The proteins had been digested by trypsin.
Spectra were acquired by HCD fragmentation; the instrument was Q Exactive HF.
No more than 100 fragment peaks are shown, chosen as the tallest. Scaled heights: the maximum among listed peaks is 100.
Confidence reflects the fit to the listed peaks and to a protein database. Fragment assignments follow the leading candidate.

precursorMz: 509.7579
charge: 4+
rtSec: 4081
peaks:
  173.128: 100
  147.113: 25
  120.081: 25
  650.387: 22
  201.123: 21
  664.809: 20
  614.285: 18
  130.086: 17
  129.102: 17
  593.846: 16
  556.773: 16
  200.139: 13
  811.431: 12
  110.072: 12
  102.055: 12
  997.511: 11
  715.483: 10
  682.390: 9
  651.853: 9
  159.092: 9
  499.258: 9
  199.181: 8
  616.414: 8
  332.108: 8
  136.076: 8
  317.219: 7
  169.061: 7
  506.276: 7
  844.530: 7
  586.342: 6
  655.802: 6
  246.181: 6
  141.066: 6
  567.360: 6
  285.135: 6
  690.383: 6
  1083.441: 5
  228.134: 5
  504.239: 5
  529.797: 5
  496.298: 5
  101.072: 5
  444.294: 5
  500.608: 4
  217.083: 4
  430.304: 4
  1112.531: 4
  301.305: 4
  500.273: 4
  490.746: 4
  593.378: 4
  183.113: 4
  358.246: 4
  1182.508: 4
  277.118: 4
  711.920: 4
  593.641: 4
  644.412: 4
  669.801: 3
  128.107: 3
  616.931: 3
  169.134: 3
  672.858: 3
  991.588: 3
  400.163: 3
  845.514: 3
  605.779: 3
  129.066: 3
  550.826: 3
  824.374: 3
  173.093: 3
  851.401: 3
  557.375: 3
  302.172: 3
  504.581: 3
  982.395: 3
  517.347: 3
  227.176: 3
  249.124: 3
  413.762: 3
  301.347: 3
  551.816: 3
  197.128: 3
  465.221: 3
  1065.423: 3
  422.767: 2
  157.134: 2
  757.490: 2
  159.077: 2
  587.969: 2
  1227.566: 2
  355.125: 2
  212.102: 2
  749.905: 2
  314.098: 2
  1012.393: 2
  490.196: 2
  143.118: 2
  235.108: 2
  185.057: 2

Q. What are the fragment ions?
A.
ion	m/z
y1	147.11
y4	517.35
y5	616.41
y6	715.48
y6²⁺	358.25
y7	844.53
y7²⁺	422.77
y8	991.59
y8²⁺	496.30
y12²⁺	690.38
y13³⁺	506.28
y15³⁺	593.64
y1-H2O	129.10
y1-NH3	130.09
y7-H2O²⁺	413.76
y9-H2O²⁺	551.82
y13-H2O²⁺	749.91
b2-H2O	169.06
b4-H2O	355.13
a1	102.06
a2	159.08
int. DFH	400.16
immonium H	110.07
immonium F	120.08

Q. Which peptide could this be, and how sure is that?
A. EGADFHTSAEFEVVRTIK - high

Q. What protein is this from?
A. Beta-centractin (Actr1b, Q8R5C5), residues 201 to 218.

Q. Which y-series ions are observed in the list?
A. y1, y4, y5, y6, y7, y8, y12, y13 and y15.

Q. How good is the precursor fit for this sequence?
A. Calculated m/z: 509.7575; error: +0.7 ppm.

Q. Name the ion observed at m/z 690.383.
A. For m/z 690.383, the assignment is y12²⁺: the last 12 residues (TSAEFEVVRTIK), charge 2+.